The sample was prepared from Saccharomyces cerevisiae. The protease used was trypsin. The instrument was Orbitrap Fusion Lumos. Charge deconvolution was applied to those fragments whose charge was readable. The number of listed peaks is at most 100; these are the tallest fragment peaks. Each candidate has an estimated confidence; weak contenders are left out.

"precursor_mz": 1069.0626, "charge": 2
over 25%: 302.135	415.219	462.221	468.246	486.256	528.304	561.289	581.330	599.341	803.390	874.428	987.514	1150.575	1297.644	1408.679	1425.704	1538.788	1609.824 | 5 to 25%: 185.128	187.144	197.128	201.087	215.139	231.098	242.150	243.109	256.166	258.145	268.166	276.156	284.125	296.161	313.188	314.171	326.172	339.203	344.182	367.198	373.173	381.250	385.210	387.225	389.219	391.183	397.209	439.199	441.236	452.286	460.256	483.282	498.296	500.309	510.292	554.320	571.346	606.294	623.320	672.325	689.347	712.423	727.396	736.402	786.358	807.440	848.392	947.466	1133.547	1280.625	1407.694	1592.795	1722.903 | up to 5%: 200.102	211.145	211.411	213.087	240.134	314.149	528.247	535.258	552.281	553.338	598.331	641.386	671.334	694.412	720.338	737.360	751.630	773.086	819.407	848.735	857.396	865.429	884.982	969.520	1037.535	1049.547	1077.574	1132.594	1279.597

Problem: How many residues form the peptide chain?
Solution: Its length is 19 residues.

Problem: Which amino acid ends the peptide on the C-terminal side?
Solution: K (lysine).

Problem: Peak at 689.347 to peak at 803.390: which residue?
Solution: Here the gap is 114.043, a match for asparagine (N) with its residue mass of 114.043.

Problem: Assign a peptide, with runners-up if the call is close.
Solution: {"LTEALAIQFYLANQVADEK": "99%"}

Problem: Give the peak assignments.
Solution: 1425.704 -> y12, 1297.644 -> y11, 1150.575 -> y10, 1538.788 -> y13, 874.428 -> y8, 1609.824 -> y14, 1408.679 -> y12-NH3, 987.514 -> y9, 415.219 -> b4, 803.390 -> y7, 581.330 -> b6-H2O, 599.341 -> b6, 302.135 -> int. TEA, 561.289 -> y5, 462.221 -> y4, 528.304 -> b5, 397.209 -> b4-H2O, 326.172 -> b3-H2O, 510.292 -> b5-H2O, 276.156 -> y2, 256.166 -> int. ALA, 689.347 -> y6, 391.183 -> y3, 1722.903 -> y15, 215.139 -> b2, 197.128 -> b2-H2O, 344.182 -> b3, 385.210 -> int. EALA, 571.346 -> a6, 672.325 -> y6-NH3, 258.145 -> y2-H2O, 185.128 -> int. AL, 500.309 -> a5, 314.171 -> int. EAL, 1407.694 -> y12-H2O, 387.225 -> a4, 243.109 -> int. NQ, 231.098 -> int. TE, 712.423 -> b7, 373.173 -> y3-H2O, 284.125 -> int. TEA-H2O, 201.087 -> int. EA, 187.144 -> a2, 313.188 -> int. AIQ, 242.150 -> int. IQ, 1592.795 -> y14-NH3, 439.199 -> int. QFY, 389.219 -> int. IQF, 296.161 -> int. EAL-H2O, 1280.625 -> y11-NH3, 460.256 -> int. AIQF, 1133.547 -> y10-NH3, 786.358 -> y7-NH3, 314.149 -> int. ANQ, 694.412 -> b7-H2O, 552.281 -> int. IQFY, 857.396 -> y8-NH3, 671.334 -> y6-H2O, 213.087 -> int. TE-H2O

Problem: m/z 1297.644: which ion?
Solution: The annotation at m/z 1297.644 is y11, which stands for the last 11 residues (FYLANQVADEK), charge 1+.

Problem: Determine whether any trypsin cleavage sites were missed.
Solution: It has none.

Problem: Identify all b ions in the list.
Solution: b2, b3, b4, b5, b6 and b7.

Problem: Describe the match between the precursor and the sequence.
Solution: Theoretical m/z 1069.0624; mass error +0.2 ppm.